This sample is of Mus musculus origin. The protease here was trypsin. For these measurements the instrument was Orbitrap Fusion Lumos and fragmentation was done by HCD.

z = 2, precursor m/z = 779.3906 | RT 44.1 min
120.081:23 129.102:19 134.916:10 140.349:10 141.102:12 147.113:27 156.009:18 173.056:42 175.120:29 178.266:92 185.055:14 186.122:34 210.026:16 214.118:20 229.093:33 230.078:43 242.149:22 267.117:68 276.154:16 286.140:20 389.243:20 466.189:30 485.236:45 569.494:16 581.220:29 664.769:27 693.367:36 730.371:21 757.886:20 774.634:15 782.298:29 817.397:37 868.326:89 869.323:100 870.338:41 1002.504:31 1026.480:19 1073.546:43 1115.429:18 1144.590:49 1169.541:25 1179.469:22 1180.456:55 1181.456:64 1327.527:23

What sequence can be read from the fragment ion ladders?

A neutral mass of 1556.767 Da follows from the precursor at m/z 779.3906 with charge 2+.

y series, C-terminal residue first, counted from water plus a proton (19.018):
y1 147.113: +128.095 = K
y2 276.154: +129.041 = E
y3 389.243: +113.089 = L/I
y? 730.371: +341.128 = a gap, not read here
y? 817.397: +87.026 = S
y? 1002.504: +185.107 = a gap consistent with G + K
y? 1073.546: +71.042 = A
y? 1144.590: +71.044 = A
Between the last y ion and the whole peptide (MH+): 413.18 = a gap, not read here

b ladder, starting at 1.007 for a proton, read from the N-terminus:
b? 173.056: +172.049 = a gap consistent with D + G
b? 286.140: +113.084 = L/I
b? 485.236: +199.096 = a gap consistent with A + Q
b? 1169.541: +684.305 = a gap, not read here
Last b ion to MH+ minus water: 370.22 = a gap, not read here

Between the cleavages of b 286.140 and y 1144.590, by the precursor mass: 128.05 = Q

What the steps support is (172.049 Da)LQAA(185.107 Da)S(341.128 Da)LEK; they leave the rest open. L stands for leucine or isoleucine, which have the same mass.

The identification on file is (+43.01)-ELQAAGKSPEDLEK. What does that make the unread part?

(+43.01)-E accounts for the 172.049 gap (calc. 172.048).
GK accounts for the 185.107 gap (calc. 185.116).
PED accounts for the 341.128 gap (calc. 341.122).
Its calculated mass is 1556.768 Da, and the precursor gives 1556.767.

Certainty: 90%
Marked peaks: [(1144.590, "y11"), (485.236, "b4"), (1073.546, "y10"), (173.056, "b1"), (817.397, "y7"), (693.367, "y13^2+"), (1002.504, "y9"), (147.113, "y1"), (1169.541, "b11"), (730.371, "y6"), (286.140, "b2"), (389.243, "y3"), (129.102, "y1-H2O"), (276.154, "y2")]